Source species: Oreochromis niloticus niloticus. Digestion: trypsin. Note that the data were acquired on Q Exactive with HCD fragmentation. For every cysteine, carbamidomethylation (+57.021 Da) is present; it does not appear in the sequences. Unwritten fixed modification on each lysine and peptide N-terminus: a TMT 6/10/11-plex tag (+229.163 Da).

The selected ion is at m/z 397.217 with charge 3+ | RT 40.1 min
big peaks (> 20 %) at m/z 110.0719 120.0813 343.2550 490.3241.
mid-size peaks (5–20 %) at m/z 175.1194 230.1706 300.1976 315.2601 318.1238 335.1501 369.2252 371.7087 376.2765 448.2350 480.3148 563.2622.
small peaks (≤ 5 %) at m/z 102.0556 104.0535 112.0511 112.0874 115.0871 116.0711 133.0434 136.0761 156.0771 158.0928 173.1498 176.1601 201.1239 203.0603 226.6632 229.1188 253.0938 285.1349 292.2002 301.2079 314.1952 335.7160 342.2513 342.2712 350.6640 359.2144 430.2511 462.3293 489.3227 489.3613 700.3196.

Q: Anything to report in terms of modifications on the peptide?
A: No, none to report.

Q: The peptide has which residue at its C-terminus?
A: That is arginine (R).

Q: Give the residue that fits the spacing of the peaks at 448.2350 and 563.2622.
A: Gap: 115.0272 | Match: aspartate (D) | Residue mass: 115.0269

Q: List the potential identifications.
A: IFHDICR, probability 0.99

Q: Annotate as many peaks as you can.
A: 110.0719 [Imm-H], 112.0874 [Imm-R-NH3], 120.0813 [Imm-F], 133.0434 [Imm-C(cam)], 158.0928 [y1-NH3], 175.1194 [y1], 201.1239 [int DI-CO], 229.1188 [int DI], 230.1706 [whole tag], 253.0938 [int HD], 285.1349 [int FH], 314.1952 [b3^2+], 315.2601 [a1], 318.1238 [y2-NH3], 335.1501 [y2], 343.2550 [b1], 350.6640 [y5^2+], 371.7087 [b4^2+], 448.2350 [y3], 462.3293 [a2], 490.3241 [b2], 563.2622 [y4], 700.3196 [y5]

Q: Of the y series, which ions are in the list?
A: y1, y2, y3, y4 and y5.

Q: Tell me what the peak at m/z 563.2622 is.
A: The ion y4 accounts for m/z 563.2622: the last 4 residues (DICR), charge 1+.

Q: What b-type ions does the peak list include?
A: b1, b2, b3 and b4.